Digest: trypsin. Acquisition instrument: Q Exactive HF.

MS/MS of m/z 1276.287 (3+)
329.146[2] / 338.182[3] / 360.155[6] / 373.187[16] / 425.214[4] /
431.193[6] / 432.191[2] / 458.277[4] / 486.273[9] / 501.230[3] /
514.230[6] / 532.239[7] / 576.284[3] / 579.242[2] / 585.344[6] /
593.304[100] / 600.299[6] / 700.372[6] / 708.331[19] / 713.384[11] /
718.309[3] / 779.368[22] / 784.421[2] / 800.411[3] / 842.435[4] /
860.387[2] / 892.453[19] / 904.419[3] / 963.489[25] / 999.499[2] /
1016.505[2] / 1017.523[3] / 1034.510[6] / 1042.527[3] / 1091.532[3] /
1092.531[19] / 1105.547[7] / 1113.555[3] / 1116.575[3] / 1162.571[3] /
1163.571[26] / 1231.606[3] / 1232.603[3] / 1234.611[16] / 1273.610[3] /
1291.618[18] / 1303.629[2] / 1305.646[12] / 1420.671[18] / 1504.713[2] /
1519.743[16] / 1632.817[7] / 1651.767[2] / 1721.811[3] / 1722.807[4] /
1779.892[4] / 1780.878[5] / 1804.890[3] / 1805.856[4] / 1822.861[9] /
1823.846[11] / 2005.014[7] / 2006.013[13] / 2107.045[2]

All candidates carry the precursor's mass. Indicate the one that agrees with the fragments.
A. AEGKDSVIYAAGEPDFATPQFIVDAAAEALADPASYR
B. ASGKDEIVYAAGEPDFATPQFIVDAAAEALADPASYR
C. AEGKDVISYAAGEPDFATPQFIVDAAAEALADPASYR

C fits best. Number of matched b and y ions: 24 for A, 23 for B and 26 for C.

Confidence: 99%
Fragment annotation: y2+ = 338.182 | y3+ = 425.214 | y5+ = 593.304 | y6+ = 708.331 | y7+ = 779.368 | y8+ = 892.453 | y10+ = 1092.531 | y11+ = 1163.571 | y12+ = 1234.611 | y13+ = 1305.646 | y14+ = 1420.671 | y15+ = 1519.743 | y16+ = 1632.817 | y17+ = 1779.892 | y19+ = 2005.014 | b5+ = 501.230 | b6+ = 600.299 | b7+ = 713.384 | b8+ = 800.411 | b9+ = 963.489 | b10+ = 1034.510 | b11+ = 1105.547 | b12+ = 1162.571 | b13+ = 1291.618 | b17+ = 1721.811 | b18+ = 1822.861 | y5-NH3+ = 576.284 | y35-H2O++ = 1804.890 | b10-H2O+ = 1016.505 | b13-H2O+ = 1273.610 | AAGE internal = 329.146 | PDF internal = 360.155 | PQF internal = 373.187 | PDFA internal = 431.193 | PQFI internal = 486.273 | PDFAT internal = 532.239 | PQFIV internal = 585.344 | b17+ iso1 = 1722.807 | y19+ iso1 = 2006.013